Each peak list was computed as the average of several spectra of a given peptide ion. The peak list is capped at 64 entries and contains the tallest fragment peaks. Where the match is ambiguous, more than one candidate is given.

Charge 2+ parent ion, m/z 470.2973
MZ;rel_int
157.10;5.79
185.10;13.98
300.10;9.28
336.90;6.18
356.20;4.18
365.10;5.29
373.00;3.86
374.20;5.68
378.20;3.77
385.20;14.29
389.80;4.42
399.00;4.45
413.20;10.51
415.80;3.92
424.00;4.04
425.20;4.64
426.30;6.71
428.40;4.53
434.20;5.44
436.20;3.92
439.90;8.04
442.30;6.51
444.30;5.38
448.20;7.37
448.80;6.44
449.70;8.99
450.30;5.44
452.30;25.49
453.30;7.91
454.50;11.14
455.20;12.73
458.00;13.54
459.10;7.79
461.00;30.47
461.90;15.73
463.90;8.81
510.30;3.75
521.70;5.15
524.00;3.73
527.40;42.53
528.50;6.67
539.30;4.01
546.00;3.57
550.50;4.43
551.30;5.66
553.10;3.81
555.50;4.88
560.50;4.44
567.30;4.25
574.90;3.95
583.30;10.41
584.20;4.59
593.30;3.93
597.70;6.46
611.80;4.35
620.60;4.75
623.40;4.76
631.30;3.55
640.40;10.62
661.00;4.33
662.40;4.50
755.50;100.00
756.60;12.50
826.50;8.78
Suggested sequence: LADIPGIIK
Estimated probability: 99%
Also possible: none found
Molecular formula: C44H78N10O12 | Bonds covered: 5 of 8 | Protein match: Uncharacterized GTP-binding protein P8A3.11c, mitochondrial (SPAP8A3.11c, Q9UT06) | Protein positions: 293-301 | Taxon: Schizosaccharomyces pombe
Assignments: 157.10 a2 | 185.10 b2 | 300.10 b3 | 356.20 y3-NH3 | 385.20 a4 | 413.20 b4 | 461.00 precursor-H2O++ | 527.40 y5 | 528.50 y5 13C | 539.30 a6 | 567.30 b6 | 623.40 y6-NH3 | 640.40 y6 | 662.40 b7-H2O | 755.50 y7 | 756.60 y7 13C | 826.50 y8

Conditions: Biological source: Schizosaccharomyces pombe. Acquired with CID fragmentation. Fragments were measured at unit resolution, so match them within 0.5 m/z.